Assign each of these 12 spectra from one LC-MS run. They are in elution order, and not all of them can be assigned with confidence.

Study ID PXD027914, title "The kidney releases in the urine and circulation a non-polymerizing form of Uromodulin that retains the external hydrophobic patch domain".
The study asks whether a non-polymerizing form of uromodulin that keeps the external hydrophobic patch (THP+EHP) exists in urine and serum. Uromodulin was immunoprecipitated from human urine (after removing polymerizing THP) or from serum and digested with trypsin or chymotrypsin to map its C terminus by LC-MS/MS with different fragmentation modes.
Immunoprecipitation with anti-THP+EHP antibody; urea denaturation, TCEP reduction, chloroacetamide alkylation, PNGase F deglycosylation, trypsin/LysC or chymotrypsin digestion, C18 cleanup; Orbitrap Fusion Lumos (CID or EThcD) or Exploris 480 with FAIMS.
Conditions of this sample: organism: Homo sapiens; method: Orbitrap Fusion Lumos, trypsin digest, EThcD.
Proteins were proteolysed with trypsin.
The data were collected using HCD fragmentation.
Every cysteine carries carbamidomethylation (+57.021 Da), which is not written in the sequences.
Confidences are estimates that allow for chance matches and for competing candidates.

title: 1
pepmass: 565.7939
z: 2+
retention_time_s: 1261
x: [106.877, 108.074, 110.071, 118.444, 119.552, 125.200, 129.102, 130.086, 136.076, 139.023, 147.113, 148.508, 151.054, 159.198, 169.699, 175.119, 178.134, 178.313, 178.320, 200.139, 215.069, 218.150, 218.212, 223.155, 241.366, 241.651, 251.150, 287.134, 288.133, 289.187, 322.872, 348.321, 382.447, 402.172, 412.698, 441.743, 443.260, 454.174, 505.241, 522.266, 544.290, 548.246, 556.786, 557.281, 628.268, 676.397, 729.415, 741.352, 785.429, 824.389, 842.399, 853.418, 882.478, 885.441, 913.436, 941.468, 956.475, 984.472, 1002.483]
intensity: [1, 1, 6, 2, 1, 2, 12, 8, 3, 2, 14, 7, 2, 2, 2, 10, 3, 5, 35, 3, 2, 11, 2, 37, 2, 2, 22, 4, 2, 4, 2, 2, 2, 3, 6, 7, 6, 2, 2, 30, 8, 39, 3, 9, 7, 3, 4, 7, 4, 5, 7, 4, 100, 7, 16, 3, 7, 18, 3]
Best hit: (carb)-SDRPELTAAK
Match confidence: leaning
What each peak is: 129.102 -> y1-H2O, 130.086 -> y1-NH3, 147.113 -> y1, 200.139 -> y2-H2O, 218.150 -> y2, 289.187 -> y3, 402.172 -> b3, 412.698 -> b7-H2O(2+), 443.260 -> y8(2+), 556.786 -> precursor-H2O(2+), 557.281 -> precursor-NH3(2+), 628.268 -> b5, 729.415 -> y7, 741.352 -> b6, 824.389 -> b7-H2O, 842.399 -> b7, 885.441 -> a8, 913.436 -> b8, 956.475 -> a9, 984.472 -> b9

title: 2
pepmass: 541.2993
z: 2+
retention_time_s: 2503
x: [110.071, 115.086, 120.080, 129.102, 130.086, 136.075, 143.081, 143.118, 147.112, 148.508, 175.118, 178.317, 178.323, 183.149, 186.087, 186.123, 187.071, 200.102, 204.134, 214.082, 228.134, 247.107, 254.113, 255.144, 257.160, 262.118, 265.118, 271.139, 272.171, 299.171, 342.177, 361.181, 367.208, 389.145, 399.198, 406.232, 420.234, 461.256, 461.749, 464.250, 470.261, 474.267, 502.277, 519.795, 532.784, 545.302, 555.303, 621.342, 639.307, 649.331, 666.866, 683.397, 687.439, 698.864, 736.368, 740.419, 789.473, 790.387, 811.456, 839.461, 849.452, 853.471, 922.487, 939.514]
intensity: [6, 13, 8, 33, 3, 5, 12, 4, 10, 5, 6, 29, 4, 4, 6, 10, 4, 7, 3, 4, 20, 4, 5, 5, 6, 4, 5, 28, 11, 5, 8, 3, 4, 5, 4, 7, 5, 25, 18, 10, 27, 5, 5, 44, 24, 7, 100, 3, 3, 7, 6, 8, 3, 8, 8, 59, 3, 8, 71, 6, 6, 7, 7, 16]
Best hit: (carb)-VQAGKPWPR
Match confidence: fairly confident
What each peak is: 115.086 -> a1, 143.081 -> b1, 175.118 -> y1, 186.123 -> int. GK, 200.102 -> int. QA, 254.113 -> b2-NH3, 255.144 -> y2-NH3, 257.160 -> int. AGK, 271.139 -> b2, 272.171 -> y2, 342.177 -> b3, 399.198 -> b4, 406.232 -> y7(2+), 461.749 -> y8-NH3(2+), 470.261 -> y8(2+), 532.784 -> precursor-NH3(2+), 555.303 -> y4, 683.397 -> y5, 740.419 -> y6, 811.456 -> y7, 922.487 -> y8-NH3, 939.514 -> y8

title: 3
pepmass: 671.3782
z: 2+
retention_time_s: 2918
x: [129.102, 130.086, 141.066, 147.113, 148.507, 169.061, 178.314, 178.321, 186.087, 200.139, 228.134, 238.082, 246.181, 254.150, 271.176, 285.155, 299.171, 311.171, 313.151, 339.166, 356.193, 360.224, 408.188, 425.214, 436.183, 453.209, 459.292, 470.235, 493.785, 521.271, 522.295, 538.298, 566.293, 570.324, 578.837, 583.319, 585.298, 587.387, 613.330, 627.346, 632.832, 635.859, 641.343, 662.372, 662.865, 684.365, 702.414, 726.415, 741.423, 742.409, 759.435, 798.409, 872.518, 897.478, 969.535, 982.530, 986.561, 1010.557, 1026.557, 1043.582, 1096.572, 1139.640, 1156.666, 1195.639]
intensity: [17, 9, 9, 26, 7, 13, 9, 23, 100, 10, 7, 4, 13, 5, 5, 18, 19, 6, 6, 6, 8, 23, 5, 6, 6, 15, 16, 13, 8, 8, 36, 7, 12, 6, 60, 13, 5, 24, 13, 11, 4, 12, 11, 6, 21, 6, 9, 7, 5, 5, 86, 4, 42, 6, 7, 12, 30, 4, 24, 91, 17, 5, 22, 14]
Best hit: ANLGNLGDKVNVK
Match confidence: confident
What each peak is: 129.102 -> y1-H2O, 130.086 -> y1-NH3, 147.113 -> y1, 169.061 -> b2-NH3, 186.087 -> b2, 200.139 -> int. NL-CO, 228.134 -> int. NL, 246.181 -> y2, 271.176 -> a3, 285.155 -> int. NLG, 299.171 -> b3, 339.166 -> b4-NH3, 356.193 -> b4, 360.224 -> y3, 453.209 -> b5-NH3, 459.292 -> y4, 470.235 -> b5, 493.785 -> y9(2+), 522.295 -> y10(2+), 566.293 -> b6-NH3, 570.324 -> y11-NH3(2+), 578.837 -> y11(2+), 583.319 -> b6, 587.387 -> y5, 627.346 -> y12-NH3(2+), 635.859 -> y12(2+), 662.372 -> precursor-H2O(2+), 662.865 -> precursor-NH3(2+), 702.414 -> y6, 741.423 -> y7-H2O, 742.409 -> y7-NH3, 759.435 -> y7, 872.518 -> y8, 969.535 -> y9-NH3, 982.530 -> b10, 986.561 -> y9, 1026.557 -> y10-NH3, 1043.582 -> y10, 1096.572 -> b11, 1139.640 -> y11-NH3, 1156.666 -> y11, 1195.639 -> b12

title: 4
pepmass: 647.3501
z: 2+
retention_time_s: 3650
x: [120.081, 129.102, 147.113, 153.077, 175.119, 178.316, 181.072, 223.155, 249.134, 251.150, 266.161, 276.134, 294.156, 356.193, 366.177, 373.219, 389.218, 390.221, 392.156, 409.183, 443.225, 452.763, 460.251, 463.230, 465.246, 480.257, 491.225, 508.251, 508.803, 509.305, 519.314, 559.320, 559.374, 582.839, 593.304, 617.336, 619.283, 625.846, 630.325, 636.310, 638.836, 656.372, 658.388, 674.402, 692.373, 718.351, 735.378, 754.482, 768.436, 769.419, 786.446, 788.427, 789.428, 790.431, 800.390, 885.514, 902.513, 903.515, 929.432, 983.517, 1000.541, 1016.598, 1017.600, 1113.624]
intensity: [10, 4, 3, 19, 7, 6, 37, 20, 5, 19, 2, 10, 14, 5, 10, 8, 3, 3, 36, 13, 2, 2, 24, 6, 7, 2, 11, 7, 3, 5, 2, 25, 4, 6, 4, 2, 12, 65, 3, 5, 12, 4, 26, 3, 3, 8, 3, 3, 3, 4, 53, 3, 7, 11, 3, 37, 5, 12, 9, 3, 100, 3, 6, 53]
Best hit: (carb)-HIDVQVVSPTR
Match confidence: fairly confident
What each peak is: 153.077 -> a1, 175.119 -> y1, 181.072 -> b1, 266.161 -> a2, 294.156 -> b2, 356.193 -> y3-NH3, 373.219 -> y3, 409.183 -> b3, 443.225 -> y4-NH3, 460.251 -> y4, 480.257 -> a4, 508.251 -> b4, 559.320 -> y5, 619.283 -> b5-NH3, 636.310 -> b5, 638.836 -> precursor-NH3(2+), 658.388 -> y6, 718.351 -> b6-NH3, 735.378 -> b6, 768.436 -> y7-H2O, 769.419 -> y7-NH3, 786.446 -> y7, 885.514 -> y8, 983.517 -> y9-NH3, 1000.541 -> y9, 1113.624 -> y10

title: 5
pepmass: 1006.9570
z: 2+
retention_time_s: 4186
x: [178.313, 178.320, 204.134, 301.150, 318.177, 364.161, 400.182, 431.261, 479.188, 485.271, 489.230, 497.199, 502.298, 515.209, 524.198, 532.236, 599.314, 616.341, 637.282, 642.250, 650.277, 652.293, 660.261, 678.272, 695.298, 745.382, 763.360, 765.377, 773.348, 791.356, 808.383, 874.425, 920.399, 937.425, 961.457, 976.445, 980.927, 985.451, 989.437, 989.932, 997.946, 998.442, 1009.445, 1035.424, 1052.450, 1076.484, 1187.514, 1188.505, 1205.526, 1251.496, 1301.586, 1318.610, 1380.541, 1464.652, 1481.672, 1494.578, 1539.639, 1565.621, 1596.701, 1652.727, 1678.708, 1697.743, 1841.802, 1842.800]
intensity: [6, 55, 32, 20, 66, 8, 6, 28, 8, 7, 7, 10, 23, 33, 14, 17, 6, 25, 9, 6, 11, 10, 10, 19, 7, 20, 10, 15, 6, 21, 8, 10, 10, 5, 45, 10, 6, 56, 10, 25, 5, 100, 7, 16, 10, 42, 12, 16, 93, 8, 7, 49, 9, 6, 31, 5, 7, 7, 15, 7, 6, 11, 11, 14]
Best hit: (carb)-KGSTDYIEDSEENALNGK
Match confidence: fairly confident
What each peak is: 204.134 -> y2, 301.150 -> y3-NH3, 318.177 -> y3, 400.182 -> b4-NH3, 431.261 -> y4, 485.271 -> y5-NH3, 502.298 -> y5, 515.209 -> b5-NH3, 532.236 -> b5, 599.314 -> y6-NH3, 616.341 -> y6, 678.272 -> b6-NH3, 695.298 -> b6, 745.382 -> y7, 791.356 -> b7-NH3, 808.383 -> b7, 874.425 -> y8, 920.399 -> b8-NH3, 937.425 -> b8, 961.457 -> y9, 997.946 -> precursor-H2O(2+), 998.442 -> precursor-NH3(2+), 1035.424 -> b9-NH3, 1052.450 -> b9, 1076.484 -> y10, 1187.514 -> y11-H2O, 1188.505 -> y11-NH3, 1205.526 -> y11, 1251.496 -> b11-NH3, 1301.586 -> y12-NH3, 1318.610 -> y12, 1380.541 -> b12-NH3, 1464.652 -> y13-NH3, 1481.672 -> y13, 1494.578 -> b13-NH3, 1565.621 -> b14-NH3, 1596.701 -> y14, 1678.708 -> b15-NH3, 1697.743 -> y15, 1841.802 -> y17, 1842.800 -> y17 isotope

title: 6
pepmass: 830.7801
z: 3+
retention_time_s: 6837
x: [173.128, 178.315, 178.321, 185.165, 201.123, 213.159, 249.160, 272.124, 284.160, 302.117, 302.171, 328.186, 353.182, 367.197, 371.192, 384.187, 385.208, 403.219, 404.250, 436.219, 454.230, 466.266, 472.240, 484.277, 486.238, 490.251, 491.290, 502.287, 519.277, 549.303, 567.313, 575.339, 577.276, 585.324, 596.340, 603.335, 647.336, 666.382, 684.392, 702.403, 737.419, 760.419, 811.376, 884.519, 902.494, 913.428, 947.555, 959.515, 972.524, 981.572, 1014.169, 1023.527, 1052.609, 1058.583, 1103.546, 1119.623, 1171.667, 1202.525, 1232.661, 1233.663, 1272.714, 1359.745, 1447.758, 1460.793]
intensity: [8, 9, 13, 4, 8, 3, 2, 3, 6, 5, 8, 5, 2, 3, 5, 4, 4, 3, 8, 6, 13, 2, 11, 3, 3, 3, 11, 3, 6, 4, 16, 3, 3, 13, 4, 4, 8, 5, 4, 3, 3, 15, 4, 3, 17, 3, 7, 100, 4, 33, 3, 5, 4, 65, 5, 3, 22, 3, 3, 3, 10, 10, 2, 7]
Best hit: VLPSQAPGCLPGM(ox)LAPPAQNITLK isolated at M+1
Match confidence: leaning
What each peak is: 185.165 -> a2, 213.159 -> b2, 491.290 -> y9(2+), 596.340 -> b6, 884.519 -> y8, 981.572 -> y9, 1023.527 -> b10, 1052.609 -> y10, 1103.546 -> b11-NH3

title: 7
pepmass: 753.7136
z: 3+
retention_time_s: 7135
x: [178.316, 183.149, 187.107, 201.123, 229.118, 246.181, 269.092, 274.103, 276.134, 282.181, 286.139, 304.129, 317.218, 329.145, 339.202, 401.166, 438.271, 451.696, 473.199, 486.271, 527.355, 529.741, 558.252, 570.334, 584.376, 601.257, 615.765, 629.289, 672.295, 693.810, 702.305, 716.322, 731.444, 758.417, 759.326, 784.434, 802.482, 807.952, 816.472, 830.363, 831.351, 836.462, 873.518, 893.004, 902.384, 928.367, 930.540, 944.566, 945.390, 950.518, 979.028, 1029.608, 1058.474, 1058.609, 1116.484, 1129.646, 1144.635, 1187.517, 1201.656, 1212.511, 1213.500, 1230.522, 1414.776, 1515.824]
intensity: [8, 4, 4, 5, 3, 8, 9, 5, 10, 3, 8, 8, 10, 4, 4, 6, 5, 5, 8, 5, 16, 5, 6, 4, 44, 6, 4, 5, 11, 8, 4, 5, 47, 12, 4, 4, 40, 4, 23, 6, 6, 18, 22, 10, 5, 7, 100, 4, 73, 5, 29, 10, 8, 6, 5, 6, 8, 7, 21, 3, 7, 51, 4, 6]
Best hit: (carb)-AEKDNASADIGDVGAAFGPIAVK
Match confidence: tentative
What each peak is: 201.123 -> int. DI-CO, 229.118 -> int. DI, 246.181 -> y2, 274.103 -> int. SAD, 276.134 -> int. AFG, 282.181 -> int. PIA, 286.139 -> int. DIG, 317.218 -> y3, 329.145 -> int. GDVG, 339.202 -> int. GPIA, 401.166 -> int. DIGD, 473.199 -> b9(2+), 527.355 -> y5, 529.741 -> b10(2+), 558.252 -> b11(2+), 584.376 -> y6, 601.257 -> b5, 615.765 -> b12(2+), 672.295 -> b6, 693.810 -> b14(2+), 731.444 -> y7, 759.326 -> b7, 802.482 -> y8, 830.363 -> b8, 873.518 -> y9, 928.367 -> b9-NH3, 930.540 -> y10, 945.390 -> b9, 1029.608 -> y11, 1058.474 -> b10, 1144.635 -> y12, 1201.656 -> y13, 1212.511 -> b12-H2O, 1213.500 -> b12-NH3, 1230.522 -> b12

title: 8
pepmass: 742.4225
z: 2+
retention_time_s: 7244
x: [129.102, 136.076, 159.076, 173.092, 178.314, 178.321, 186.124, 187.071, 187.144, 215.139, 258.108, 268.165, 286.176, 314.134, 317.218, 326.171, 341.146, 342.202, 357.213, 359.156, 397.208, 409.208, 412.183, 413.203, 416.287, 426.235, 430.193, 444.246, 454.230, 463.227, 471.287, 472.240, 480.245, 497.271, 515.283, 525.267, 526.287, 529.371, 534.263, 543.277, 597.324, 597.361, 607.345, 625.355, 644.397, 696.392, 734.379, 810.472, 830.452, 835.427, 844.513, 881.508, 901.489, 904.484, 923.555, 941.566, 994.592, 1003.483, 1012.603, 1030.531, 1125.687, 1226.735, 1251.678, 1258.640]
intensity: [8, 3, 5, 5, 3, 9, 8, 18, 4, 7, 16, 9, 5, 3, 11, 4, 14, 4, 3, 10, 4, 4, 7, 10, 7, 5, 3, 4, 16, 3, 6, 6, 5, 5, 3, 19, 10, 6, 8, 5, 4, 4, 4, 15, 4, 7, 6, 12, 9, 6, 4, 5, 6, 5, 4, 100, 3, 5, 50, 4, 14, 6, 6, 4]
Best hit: GEATLAPSLDLVGKI
Match confidence: confident
What each peak is: 159.076 -> a2, 173.092 -> int. AT, 186.124 -> int. GK, 187.071 -> b2, 187.144 -> int. TL-CO, 215.139 -> int. TL, 258.108 -> b3, 268.165 -> int. ATL-H2O, 286.176 -> int. ATL, 317.218 -> y3, 341.146 -> b4-H2O, 342.202 -> int. LDL, 357.213 -> int. ATLA, 359.156 -> b4, 413.203 -> int. PSLD, 416.287 -> y4, 444.246 -> a5, 454.230 -> b5-H2O, 471.287 -> y9(2+), 472.240 -> b5, 515.283 -> a6, 525.267 -> b6-H2O, 526.287 -> int. PSLDL, 529.371 -> y5, 543.277 -> b6, 625.355 -> int. PSLDLV, 644.397 -> y6, 844.513 -> y8, 923.555 -> y9-H2O, 941.566 -> y9, 994.592 -> y10-H2O, 1012.603 -> y10, 1125.687 -> y11, 1226.735 -> y12

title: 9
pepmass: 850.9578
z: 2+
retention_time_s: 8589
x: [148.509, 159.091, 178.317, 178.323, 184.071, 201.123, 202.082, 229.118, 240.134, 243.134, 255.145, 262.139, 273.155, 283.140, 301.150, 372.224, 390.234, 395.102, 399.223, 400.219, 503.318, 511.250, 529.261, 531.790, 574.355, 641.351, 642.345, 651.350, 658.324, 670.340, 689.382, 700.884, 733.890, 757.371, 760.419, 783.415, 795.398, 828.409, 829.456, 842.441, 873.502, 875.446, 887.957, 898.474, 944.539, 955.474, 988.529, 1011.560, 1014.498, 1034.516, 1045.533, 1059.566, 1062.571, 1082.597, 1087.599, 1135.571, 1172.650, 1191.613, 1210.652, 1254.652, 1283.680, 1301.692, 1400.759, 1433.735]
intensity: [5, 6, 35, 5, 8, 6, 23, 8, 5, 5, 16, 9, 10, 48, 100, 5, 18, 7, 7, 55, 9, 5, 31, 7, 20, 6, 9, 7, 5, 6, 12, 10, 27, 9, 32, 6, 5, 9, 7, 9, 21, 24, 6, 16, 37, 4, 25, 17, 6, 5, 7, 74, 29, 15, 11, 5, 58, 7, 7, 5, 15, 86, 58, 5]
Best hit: (carb)-GTVVELDALADAIKDK
Match confidence: fairly confident
What each peak is: 184.071 -> b2-H2O, 201.123 -> int. TV, 202.082 -> b2, 229.118 -> int. VE, 243.134 -> int. EL, 262.139 -> y2, 273.155 -> a3, 283.140 -> b3-H2O, 301.150 -> b3, 372.224 -> y3-H2O, 390.234 -> y3, 400.219 -> b4, 503.318 -> y4, 511.250 -> b5-H2O, 529.261 -> b5, 574.355 -> y5, 642.345 -> b6, 651.350 -> y12(2+), 689.382 -> y6, 700.884 -> y13(2+), 757.371 -> b7, 760.419 -> y7, 828.409 -> b8, 842.441 -> precursor-NH3(2+), 873.502 -> y8, 944.539 -> y9, 1059.566 -> y10, 1172.650 -> y11, 1283.680 -> y12-H2O, 1301.692 -> y12, 1400.759 -> y13

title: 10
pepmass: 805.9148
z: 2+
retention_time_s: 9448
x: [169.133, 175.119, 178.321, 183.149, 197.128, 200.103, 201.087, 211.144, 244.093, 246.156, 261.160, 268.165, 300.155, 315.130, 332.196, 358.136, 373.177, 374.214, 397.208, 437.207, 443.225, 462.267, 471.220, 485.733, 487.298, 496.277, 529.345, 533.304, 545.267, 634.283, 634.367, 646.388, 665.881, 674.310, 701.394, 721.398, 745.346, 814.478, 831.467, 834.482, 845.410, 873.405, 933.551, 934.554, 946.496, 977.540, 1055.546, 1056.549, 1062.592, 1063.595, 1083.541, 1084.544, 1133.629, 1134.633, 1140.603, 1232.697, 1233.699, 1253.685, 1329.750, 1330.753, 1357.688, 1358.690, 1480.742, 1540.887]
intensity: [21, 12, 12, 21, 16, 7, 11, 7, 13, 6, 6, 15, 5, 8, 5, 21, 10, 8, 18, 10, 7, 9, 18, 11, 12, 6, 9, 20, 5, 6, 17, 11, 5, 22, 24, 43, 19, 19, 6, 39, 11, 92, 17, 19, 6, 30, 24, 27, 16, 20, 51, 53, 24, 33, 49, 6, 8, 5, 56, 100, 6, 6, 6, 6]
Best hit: (carb)-AENIYYIGDLIQR
Match confidence: fairly confident
What each peak is: 175.119 -> y1, 244.093 -> b2, 358.136 -> b3, 443.225 -> a4, 471.220 -> b4, 529.345 -> y4, 634.283 -> b5, 701.394 -> y6, 814.478 -> y7, 977.540 -> y8, 1140.603 -> y9, 1253.685 -> y10

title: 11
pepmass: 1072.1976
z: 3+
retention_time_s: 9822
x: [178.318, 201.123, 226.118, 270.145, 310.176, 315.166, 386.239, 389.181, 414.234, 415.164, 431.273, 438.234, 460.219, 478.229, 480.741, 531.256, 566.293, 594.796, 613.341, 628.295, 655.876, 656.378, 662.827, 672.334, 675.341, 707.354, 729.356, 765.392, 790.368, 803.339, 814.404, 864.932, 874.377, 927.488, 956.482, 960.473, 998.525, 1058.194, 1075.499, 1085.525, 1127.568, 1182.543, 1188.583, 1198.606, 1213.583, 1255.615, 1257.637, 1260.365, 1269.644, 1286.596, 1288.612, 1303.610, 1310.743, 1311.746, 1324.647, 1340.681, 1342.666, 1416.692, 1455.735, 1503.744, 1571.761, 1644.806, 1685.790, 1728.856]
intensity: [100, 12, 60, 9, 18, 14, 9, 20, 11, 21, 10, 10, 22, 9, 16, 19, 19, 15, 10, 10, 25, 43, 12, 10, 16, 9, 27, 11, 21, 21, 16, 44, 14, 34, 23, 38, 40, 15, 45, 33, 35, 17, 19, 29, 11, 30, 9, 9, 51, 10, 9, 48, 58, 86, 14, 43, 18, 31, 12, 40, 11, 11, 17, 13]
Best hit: (carb)-GVITREDLAEQSIDDLLDIDGIDEDRAGK
Match confidence: tentative
What each peak is: 386.239 -> a4, 414.234 -> b4, 431.273 -> y4, 480.741 -> y9(2+), 594.796 -> y11(2+), 662.827 -> b12-H2O(2+), 675.341 -> y6, 765.392 -> y14(2+), 790.368 -> y7, 814.404 -> b7, 927.488 -> b8, 956.482 -> b17(2+), 960.473 -> y9, 998.525 -> b9, 1075.499 -> y10, 1127.568 -> b10, 1188.583 -> y11, 1255.615 -> b11, 1303.610 -> y12, 1324.647 -> b12-H2O, 1342.666 -> b12, 1416.692 -> y13, 1455.735 -> b13, 1644.806 -> y15, 1685.790 -> b15

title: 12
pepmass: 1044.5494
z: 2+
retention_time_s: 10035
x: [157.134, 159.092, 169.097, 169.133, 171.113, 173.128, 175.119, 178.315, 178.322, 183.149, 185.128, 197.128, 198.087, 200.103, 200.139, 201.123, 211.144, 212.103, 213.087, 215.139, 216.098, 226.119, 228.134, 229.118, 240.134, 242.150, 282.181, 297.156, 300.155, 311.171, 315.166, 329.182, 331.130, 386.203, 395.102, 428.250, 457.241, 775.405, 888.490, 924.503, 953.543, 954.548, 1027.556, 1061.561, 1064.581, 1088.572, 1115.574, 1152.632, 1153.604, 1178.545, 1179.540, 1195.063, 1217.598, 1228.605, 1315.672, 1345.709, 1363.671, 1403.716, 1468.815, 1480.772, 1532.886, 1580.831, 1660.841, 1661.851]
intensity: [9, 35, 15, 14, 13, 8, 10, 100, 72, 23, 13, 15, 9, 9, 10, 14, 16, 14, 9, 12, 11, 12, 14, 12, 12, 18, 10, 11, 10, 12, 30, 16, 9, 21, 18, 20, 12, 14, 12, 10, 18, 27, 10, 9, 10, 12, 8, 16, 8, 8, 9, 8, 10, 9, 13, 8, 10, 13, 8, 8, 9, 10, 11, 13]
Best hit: (carb)-TAVIGSLSDIEAIVQGSAGTR
Match confidence: tentative
What each peak is: 175.119 -> y1, 198.087 -> b2-H2O, 216.098 -> b2, 297.156 -> b3-H2O, 315.166 -> b3, 428.250 -> b4, 775.405 -> y8, 888.490 -> y9, 1088.572 -> y11, 1403.716 -> y14, 1660.841 -> y17, 1661.851 -> y17 isotope